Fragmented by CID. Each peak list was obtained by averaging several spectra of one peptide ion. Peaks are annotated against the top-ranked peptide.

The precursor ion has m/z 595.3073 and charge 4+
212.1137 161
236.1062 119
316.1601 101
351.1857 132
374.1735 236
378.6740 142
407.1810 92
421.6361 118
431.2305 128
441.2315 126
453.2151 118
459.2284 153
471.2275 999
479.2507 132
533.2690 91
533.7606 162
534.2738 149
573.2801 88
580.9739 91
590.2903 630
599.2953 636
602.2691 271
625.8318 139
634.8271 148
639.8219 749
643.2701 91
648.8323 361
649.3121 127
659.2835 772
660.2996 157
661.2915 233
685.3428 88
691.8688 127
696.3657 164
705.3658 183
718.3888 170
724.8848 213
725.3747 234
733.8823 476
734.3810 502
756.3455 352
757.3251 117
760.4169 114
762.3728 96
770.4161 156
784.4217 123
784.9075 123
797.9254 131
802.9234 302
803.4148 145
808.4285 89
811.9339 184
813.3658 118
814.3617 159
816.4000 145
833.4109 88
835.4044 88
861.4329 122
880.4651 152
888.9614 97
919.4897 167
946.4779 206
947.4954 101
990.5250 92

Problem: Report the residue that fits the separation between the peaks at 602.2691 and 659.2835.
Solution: Observed difference: 57.0144. Matching residue: glycine (G). Residue mass: 57.0215.

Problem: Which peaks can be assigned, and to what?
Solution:
374.1735: y3
471.2275: y4
602.2691: y5
659.2835: y6
756.3455: y7
378.6740: y7 2+
813.3658: y8
407.1810: y8 2+
718.3888: b7
833.4109: b8
946.4779: b9
599.2953: b11 2+
648.8323: b12 2+
705.3658: b13 2+
733.8823: b14 2+
811.9339: b16 2+
888.9614: b18 2+
453.2151: y4-H2O
459.2284: b4-H2O
533.2690: b10-H2O 2+
590.2903: b11-H2O 2+
639.8219: b12-H2O 2+
696.3657: b13-H2O 2+
724.8848: b14-H2O 2+
725.3747: b14-NH3 2+
802.9234: b16-H2O 2+
803.4148: b16-NH3 2+
880.4651: b18-NH3 2+
316.1601: internal-PFA
479.2507: internal-IDLH
734.3810: b14 2+ iso1
947.4954: b9 iso1

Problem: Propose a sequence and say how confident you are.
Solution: EPLHAGIDLHNVLGVGPGMPFAH (prob. 99%)